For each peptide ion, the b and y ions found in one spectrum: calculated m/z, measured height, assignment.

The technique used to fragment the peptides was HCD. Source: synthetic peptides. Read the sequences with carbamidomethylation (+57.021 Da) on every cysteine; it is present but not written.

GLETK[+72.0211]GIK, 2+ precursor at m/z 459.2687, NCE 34
147.113 24 y1
171.113 37 b2
259.171 1 y4 2+
260.197 7 y2
300.155 3 b3
309.695 1 y5 2+
317.218 40 y3
401.203 1 b4
430.758 1 y7 2+
517.334 26 y4
601.319 3 b5
618.382 52 y5
658.341 1 b6
747.425 100 y6

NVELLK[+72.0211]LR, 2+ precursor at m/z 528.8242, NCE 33
175.119 41 y1
214.119 65 b2
288.203 2 y2
343.161 1 b3
456.245 15 b4
488.319 68 y3
569.329 2 b5
601.403 100 y4
843.530 18 y6
882.529 5 b7

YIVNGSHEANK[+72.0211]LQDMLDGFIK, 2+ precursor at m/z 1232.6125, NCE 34
147.113 43 y1
260.197 43 y2
277.155 52 b2
407.265 19 y3
464.287 100 y4
579.314 37 y5
643.312 21 b11 2+
692.398 32 y6
771.378 19 b7
821.397 15 b14 2+
823.438 35 y7
900.421 32 b8
915.956 22 y15 2+
938.465 19 y8
971.458 30 b9
1045.005 16 y18 2+
1066.524 20 y9
1085.501 21 b10
1094.539 20 y19 2+
1179.608 16 y10
1285.617 36 b11
1398.701 15 b12
1493.767 12 y12
1526.760 12 b13
1564.804 21 y13
1641.787 10 b14
1693.847 19 y14
1830.906 12 y15

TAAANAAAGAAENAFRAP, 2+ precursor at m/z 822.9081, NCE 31
116.071 7 y1
173.092 44 b2
244.129 61 b3
315.166 16 b4
343.209 22 y3
429.209 9 b5
490.277 21 y4
500.246 26 b6
502.251 3 y10 2+
561.314 5 y5
571.283 17 b7
573.289 5 y12 2+
642.321 3 b8
675.357 16 y6
699.342 6 b9
729.858 3 b16 2+
765.376 3 b17 2+
770.379 9 b10
772.384 3 y17 2+
804.400 35 y7
841.416 1 b11
875.437 45 y8
946.474 24 y9
1003.496 100 y10
1074.533 95 y11
1145.570 90 y12
1216.607 42 y13
1330.650 42 y14
1401.687 8 y15
1458.708 1 b16

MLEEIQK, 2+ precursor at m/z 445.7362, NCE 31
147.113 20 y1
245.132 25 b2
259.153 3 y4 2+
275.171 25 y2
374.174 2 b3
380.216 2 y6 2+
388.255 17 y3
503.217 4 b4
517.298 19 y4
616.301 1 b5
646.341 100 y5
744.360 1 b6
759.425 68 y6